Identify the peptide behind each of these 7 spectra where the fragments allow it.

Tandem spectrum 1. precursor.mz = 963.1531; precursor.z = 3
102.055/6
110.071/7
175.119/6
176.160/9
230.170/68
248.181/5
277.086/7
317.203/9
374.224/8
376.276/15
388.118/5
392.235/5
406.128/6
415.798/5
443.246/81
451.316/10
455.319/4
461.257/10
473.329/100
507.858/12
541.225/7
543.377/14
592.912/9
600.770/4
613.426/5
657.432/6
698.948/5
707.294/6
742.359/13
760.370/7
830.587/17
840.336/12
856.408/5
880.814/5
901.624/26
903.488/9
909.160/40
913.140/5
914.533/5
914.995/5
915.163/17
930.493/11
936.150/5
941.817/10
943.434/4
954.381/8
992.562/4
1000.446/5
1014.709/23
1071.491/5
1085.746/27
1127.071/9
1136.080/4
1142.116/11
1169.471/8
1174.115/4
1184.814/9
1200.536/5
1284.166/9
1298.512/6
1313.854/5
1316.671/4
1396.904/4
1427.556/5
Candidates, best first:
#1 (tmt)-SGS(ph)PSDNSGAEEM(ox)EVALAK(tmt)PK(tmt) (98%)
Modifications: a TMT 6/10/11-plex tag on the N-terminus, phosphorylation on S3, oxidation on M13, a TMT 6/10/11-plex tag on K19 and a TMT 6/10/11-plex tag on K21
Elemental formula: C110[13C]12H203N27[15N]3O45PS
Calculated mass: 2886.4291 Da
Taxon: Rattus norvegicus
Precursor neutral mass: 2886.437 Da
Peak annotations:
* 376.276 = y1
* 473.329 = y2
* 830.587 = y3
* 415.798 = y3^2
* 901.624 = y4
* 451.316 = y4^2
* 1014.709 = y5
* 507.858 = y5^2
* 1085.746 = y6
* 543.377 = y6^2
* 1184.814 = y7
* 592.912 = y7^2
* 1313.854 = y8
* 657.432 = y8^2
* 1174.115 = y18^2
* 317.203 = b1
* 374.224 = b2
* 541.225 = b3
* 840.336 = b6
* 954.381 = b7
* 1169.471 = b10
* 1298.512 = b11
* 1427.556 = b12
* 455.319 = y2-H2O
* 1142.116 = y18-CH4SO^2
* 443.246 = b3-H3PO4
* 707.294 = b5-H2O
* 742.359 = b6-H3PO4
* 856.408 = b7-H3PO4
* 943.434 = b8-H3PO4
* 1000.446 = b9-H3PO4
* 1071.491 = b10-H3PO4
* 1200.536 = b11-H3PO4
* 930.493 = parent-H3PO4^3
* 941.817 = parent-CH4SO^3
* 277.086 = int(EM(ox))
* 388.118 = int(EEM(ox)-H2O)
* 406.128 = int(EEM(ox))
* 613.426 = int(ALAK(tmt))
* 102.055 = imm E
* 230.170 = cleaved tag

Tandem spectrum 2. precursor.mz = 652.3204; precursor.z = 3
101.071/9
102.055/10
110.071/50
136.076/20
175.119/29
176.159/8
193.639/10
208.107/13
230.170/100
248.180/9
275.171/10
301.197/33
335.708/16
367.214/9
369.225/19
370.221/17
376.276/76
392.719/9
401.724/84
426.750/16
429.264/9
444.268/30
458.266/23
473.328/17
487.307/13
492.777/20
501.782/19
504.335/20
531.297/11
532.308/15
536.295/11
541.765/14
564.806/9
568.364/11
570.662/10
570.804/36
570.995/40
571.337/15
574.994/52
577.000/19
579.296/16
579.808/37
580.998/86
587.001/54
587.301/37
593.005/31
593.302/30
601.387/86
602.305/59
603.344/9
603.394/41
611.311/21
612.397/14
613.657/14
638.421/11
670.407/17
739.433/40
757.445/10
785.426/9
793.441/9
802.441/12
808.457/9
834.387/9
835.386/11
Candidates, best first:
#1 (tmt)-RYPSS(ph)ISSS(ph)PQK(tmt) (90%)
Modifications: a TMT 6/10/11-plex tag on the N-terminus, phosphorylation on S5, phosphorylation on S9 and a TMT 6/10/11-plex tag on K12
Elemental formula: C73[13C]8H135N19[15N]2O30P2
Calculated mass: 1953.9368 Da
Precursor neutral mass: 1953.939 Da
Peak annotations:
* 376.276 = y1
* 504.335 = y2
* 601.387 = y3
* 301.197 = y3^2
* 193.639 = b1^2
* 275.171 = b2^2
* 367.214 = b4^2
* 487.307 = y2-NH3
* 670.407 = y4-H3PO4
* 335.708 = y4-H3PO4^2
* 757.445 = y5-H3PO4
* 532.308 = b2-NH3
* 802.441 = b5-H3PO4
* 401.724 = b5-H3PO4^2
* 458.266 = b6-H3PO4^2
* 501.782 = b7-H3PO4^2
* 541.765 = b7-H2O^2
* 101.071 = imm Q
* 136.076 = imm Y
* 230.170 = cleaved tag

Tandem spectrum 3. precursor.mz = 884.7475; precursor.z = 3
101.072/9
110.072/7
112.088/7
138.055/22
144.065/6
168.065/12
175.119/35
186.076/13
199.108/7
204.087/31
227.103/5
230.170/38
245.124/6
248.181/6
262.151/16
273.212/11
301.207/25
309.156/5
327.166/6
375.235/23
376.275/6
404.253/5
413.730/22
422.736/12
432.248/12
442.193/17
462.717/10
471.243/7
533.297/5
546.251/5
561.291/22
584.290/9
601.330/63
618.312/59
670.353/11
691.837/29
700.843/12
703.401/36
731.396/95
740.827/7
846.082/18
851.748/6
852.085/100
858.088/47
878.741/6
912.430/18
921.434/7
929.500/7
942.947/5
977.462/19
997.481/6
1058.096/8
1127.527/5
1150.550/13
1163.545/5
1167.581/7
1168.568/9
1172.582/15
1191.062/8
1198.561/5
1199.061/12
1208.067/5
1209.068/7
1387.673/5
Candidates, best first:
#1 (tmt)-AMEGIPTQDSQPEDRS(ph)PELSR (99%)
Modifications: a TMT 6/10/11-plex tag on the N-terminus and phosphorylation on S16
Elemental formula: C103[13C]4H176N30[15N]O43PS
Calculated mass: 2651.2101 Da
Taxon: Rattus norvegicus
Precursor neutral mass: 2651.221 Da
Peak annotations:
* 175.119 = y1
* 262.151 = y2
* 375.235 = y3
* 601.330 = y5
* 462.717 = y7^2
* 740.827 = y12^2
* 301.207 = b1
* 432.248 = b2
* 561.291 = b3
* 618.312 = b4
* 731.396 = b5
* 929.500 = b7
* 1172.582 = b9
* 1387.673 = b11
* 942.947 = b15^2
* 245.124 = y2-NH3
* 670.353 = y6-H3PO4
* 413.730 = y7-H3PO4^2
* 471.243 = y8-H3PO4^2
* 1167.581 = y10-H3PO4
* 584.290 = y10-H3PO4^2
* 691.837 = y12-H3PO4^2
* 912.430 = y16-H3PO4^2
* 997.481 = y18-H3PO4^2
* 1127.527 = y20-H3PO4^2
* 977.462 = b16-H3PO4^2
* 273.212 = a1
* 404.253 = a2
* 533.297 = a3
* 703.401 = a5
* 852.085 = parent-H3PO4^3
* 878.741 = parent-H2O^3
* 199.108 = int(PT)
* 227.103 = int(PE)
* 309.156 = int(PTQ-H2O)
* 327.166 = int(PTQ)
* 442.193 = int(PTQD)
* 101.072 = imm Q
* 112.088 = imm R-NH3
* 230.170 = cleaved tag

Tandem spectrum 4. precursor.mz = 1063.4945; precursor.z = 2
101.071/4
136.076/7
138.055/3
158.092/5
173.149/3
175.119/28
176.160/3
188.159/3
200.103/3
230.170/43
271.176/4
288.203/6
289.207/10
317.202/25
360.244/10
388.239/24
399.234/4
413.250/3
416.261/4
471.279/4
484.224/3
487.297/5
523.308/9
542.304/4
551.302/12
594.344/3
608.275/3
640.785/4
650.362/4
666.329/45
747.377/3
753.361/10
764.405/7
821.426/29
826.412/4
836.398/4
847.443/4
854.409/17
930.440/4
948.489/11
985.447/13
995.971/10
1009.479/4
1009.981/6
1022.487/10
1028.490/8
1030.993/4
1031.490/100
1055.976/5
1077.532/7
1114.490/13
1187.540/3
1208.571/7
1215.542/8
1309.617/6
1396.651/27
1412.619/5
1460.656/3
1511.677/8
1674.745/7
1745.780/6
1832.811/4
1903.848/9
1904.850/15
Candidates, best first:
#1 (tmt)-SAYDSTMETM(ox)NYAQIR (99%)
Modifications: a TMT 6/10/11-plex tag on the N-terminus and oxidation on M10
Elemental formula: C86[13C]4H141N22[15N]O32S2
Calculated mass: 2124.9659 Da
Taxon: Rattus norvegicus
Precursor neutral mass: 2124.974 Da
Peak annotations:
* 175.119 = y1
* 288.203 = y2
* 416.261 = y3
* 487.297 = y4
* 650.362 = y5
* 764.405 = y6
* 1460.656 = y12
* 317.202 = b1
* 388.239 = b2
* 551.302 = b3
* 666.329 = b4
* 753.361 = b5
* 854.409 = b6
* 985.447 = b7
* 1114.490 = b8
* 1215.542 = b9
* 158.092 = y1-NH3
* 271.176 = y2-NH3
* 399.234 = y3-NH3
* 747.377 = y6-NH3
* 847.443 = y7-CH4SO
* 948.489 = y8-CH4SO
* 1077.532 = y9-CH4SO
* 1208.571 = y10-CH4SO
* 1309.617 = y11-CH4SO
* 1396.651 = y12-CH4SO
* 1511.677 = y13-CH4SO
* 1674.745 = y14-CH4SO
* 1745.780 = y15-CH4SO
* 836.398 = b6-H2O
* 1412.619 = b11-CH4SO
* 289.207 = a1
* 360.244 = a2
* 523.308 = a3
* 826.412 = a6
* 1187.540 = a9
* 1031.490 = parent-CH4SO^2
* 200.103 = int(AQ)
* 101.071 = imm Q
* 136.076 = imm Y
* 230.170 = cleaved tag

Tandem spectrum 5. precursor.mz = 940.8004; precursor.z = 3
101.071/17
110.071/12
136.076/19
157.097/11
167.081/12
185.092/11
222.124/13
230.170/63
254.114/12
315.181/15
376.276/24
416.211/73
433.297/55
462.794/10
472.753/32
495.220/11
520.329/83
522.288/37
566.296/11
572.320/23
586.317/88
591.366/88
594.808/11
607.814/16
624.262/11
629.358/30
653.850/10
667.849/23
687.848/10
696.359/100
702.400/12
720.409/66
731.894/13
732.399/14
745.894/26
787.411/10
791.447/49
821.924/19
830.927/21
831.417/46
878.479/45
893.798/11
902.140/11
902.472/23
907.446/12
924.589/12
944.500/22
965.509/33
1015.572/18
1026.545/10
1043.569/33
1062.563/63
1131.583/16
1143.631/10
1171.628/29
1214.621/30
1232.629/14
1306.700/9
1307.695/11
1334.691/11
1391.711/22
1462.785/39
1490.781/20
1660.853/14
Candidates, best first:
#1 (tmt)-RQDSDLVQYGVTS(ph)PSSAEASGK(tmt) (95%)
Modifications: a TMT 6/10/11-plex tag on the N-terminus, phosphorylation on S13 and a TMT 6/10/11-plex tag on K22
Elemental formula: C110[13C]8H193N30[15N]2O45P
Calculated mass: 2819.3744 Da
Taxon: Rattus norvegicus
Precursor neutral mass: 2819.379 Da
Peak annotations:
* 376.276 = y1
* 433.297 = y2
* 520.329 = y3
* 591.366 = y4
* 720.409 = y5
* 791.447 = y6
* 878.479 = y7
* 965.509 = y8
* 1062.563 = y9
* 629.358 = b3
* 315.181 = b3^2
* 831.417 = b5
* 416.211 = b5^2
* 944.500 = b6
* 472.753 = b6^2
* 1043.569 = b7
* 522.288 = b7^2
* 1171.628 = b8
* 586.317 = b8^2
* 1334.691 = b9
* 667.849 = b9^2
* 1391.711 = b10
* 696.359 = b10^2
* 1490.781 = b11
* 745.894 = b11^2
* 702.400 = y5-H2O
* 1131.583 = y10-H3PO4
* 566.296 = y10-H3PO4^2
* 1232.629 = y11-H3PO4
* 1026.545 = b7-NH3
* 687.848 = b10-NH3^2
* 787.411 = b12-H2O^2
* 1660.853 = b13-H3PO4
* 830.927 = b13-H3PO4^2
* 1015.572 = a7
* 1143.631 = a8
* 1306.700 = a9
* 1462.785 = a11
* 157.097 = int(GV)
* 167.081 = int(PS-H2O)
* 185.092 = int(PS)
* 101.071 = imm Q
* 136.076 = imm Y
* 230.170 = cleaved tag
* 1307.695 = a9+i

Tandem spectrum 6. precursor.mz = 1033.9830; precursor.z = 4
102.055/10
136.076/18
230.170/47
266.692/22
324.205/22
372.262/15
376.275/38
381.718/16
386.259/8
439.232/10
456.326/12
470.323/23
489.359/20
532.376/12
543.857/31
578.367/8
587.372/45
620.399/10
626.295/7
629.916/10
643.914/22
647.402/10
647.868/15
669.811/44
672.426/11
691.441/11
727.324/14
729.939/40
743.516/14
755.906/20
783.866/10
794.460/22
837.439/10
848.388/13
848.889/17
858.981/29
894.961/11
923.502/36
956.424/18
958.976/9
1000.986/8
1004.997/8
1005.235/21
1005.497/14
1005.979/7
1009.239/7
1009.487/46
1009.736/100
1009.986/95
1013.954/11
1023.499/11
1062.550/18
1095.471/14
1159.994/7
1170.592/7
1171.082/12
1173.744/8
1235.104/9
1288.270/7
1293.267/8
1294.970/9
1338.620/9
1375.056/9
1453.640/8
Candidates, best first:
#1 (tmt)-GVK(tmt)PVFSIGDEEEYDTDEIDSS(ph)SMSDDDRK(tmt) (40%)
#2 (tmt)-GVK(tmt)PVFSIGDEEEYDTDEIDSSS(ph)MSDDDRK(tmt) (30%)
#3 (tmt)-GVK(tmt)PVFSIGDEEEYDTDEIDSSSMS(ph)DDDRK(tmt) (20%)
#4 (tmt)-GVK(tmt)PVFSIGDEEEYDTDEIDS(ph)SSMSDDDRK(tmt) (5%)
Precursor neutral mass: 4131.903 Da
Peak annotations (top candidate):
* 376.275 = y1
* 532.376 = y2
* 266.692 = y2^2
* 647.402 = y3
* 324.205 = y3^2
* 381.718 = y4^2
* 439.232 = y5^2
* 386.259 = b2
* 743.516 = b3
* 372.262 = b3^2
* 470.323 = b5^2
* 543.857 = b6^2
* 1173.744 = b7
* 587.372 = b7^2
* 643.914 = b8^2
* 672.426 = b9^2
* 729.939 = b10^2
* 794.460 = b11^2
* 858.981 = b12^2
* 923.502 = b13^2
* 1062.550 = b15^2
* 1170.592 = b17^2
* 1235.104 = b18^2
* 626.295 = y9-H3PO4^2
* 1338.620 = y10-H3PO4
* 669.811 = y10-H3PO4^2
* 1453.640 = y11-H3PO4
* 727.324 = y11-H3PO4^2
* 783.866 = y12-H3PO4^2
* 848.388 = y13-H3PO4^2
* 956.424 = y15-H3PO4^2
* 1095.471 = y17-H3PO4^2
* 1159.994 = y18-H3PO4^2
* 1375.056 = y22-H3PO4^2
* 578.367 = b7-H2O^2
* 1009.487 = parent-H3PO4^4
* 102.055 = imm E
* 136.076 = imm Y
* 230.170 = cleaved tag
* 848.889 = y13-H3PO4^2+i
* 1009.736 = parent-H3PO4^4+i
* 1009.986 = parent-H3PO4^4+2i

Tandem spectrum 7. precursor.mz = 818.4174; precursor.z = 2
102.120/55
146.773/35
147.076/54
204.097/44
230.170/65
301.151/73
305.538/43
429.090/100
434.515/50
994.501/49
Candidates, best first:
#1 (tmt)-MFGSNLDLLDPGQ (90%)
Modifications: a TMT 6/10/11-plex tag on the N-terminus
Elemental formula: C69[13C]4H115N16[15N]O23S
Calculated mass: 1634.8177 Da
Taxon: Rattus norvegicus
Precursor neutral mass: 1634.820 Da
Peak annotations:
* 147.076 = y1
* 204.097 = y2
* 301.151 = y3
* 994.501 = b7
* 230.170 = cleaved tag

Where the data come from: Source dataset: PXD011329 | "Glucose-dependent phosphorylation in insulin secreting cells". Organism: Rattus norvegicus. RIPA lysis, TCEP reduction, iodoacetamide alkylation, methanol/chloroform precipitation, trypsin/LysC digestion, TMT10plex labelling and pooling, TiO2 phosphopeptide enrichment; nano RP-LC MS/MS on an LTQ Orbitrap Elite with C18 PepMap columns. Enzyme: trypsin. Acquisition instrument: LTQ Orbitrap Elite.